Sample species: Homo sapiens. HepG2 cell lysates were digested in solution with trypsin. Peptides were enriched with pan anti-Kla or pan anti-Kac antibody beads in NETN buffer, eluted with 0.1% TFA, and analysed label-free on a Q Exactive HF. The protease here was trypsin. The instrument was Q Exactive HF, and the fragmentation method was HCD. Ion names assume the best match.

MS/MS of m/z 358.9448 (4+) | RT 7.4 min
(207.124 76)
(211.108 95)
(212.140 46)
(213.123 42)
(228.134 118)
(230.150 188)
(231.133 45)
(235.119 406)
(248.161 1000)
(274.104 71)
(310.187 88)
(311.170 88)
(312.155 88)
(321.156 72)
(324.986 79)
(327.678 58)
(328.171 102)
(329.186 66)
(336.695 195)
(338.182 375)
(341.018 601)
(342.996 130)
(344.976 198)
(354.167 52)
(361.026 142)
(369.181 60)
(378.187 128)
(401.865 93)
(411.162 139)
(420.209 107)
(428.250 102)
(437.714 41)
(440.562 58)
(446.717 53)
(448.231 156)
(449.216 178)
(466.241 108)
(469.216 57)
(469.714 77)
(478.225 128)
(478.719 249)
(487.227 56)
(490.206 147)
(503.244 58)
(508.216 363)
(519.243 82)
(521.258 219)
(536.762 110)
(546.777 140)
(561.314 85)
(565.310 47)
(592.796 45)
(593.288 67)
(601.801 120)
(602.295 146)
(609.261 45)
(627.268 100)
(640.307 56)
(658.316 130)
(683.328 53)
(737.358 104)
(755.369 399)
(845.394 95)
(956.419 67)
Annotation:
- y2, 248.161
- y4, 420.209
- y5, 521.258
- y6, 658.316
- y7, 755.369
- y7^2+, 378.187
- y8^2+, 446.717
- y9^2+, 546.777
- y11^3+, 440.562
- y2-H2O, 230.150
- y2-NH3, 231.133
- y5-H2O, 503.244
- y6-H2O, 640.307
- y7-H2O, 737.358
- y7-H2O^2+, 369.181
- y8-H2O^2+, 437.714
- y10-H2O^2+, 601.801
- y10-NH3^2+, 602.295
- internal-TGD, 274.104
- internal-HTGD, 411.162
- internal-VQK(+72.02), 428.250
- internal-QK(+72.02)H, 466.241
- internal-PHTGD, 508.216
- internal-VQK(+72.02)H, 565.310
- internal-PHTGDT, 609.261
Interpretation: IVQK(+72.02)HPHTGDTK
Assignment confidence: 75%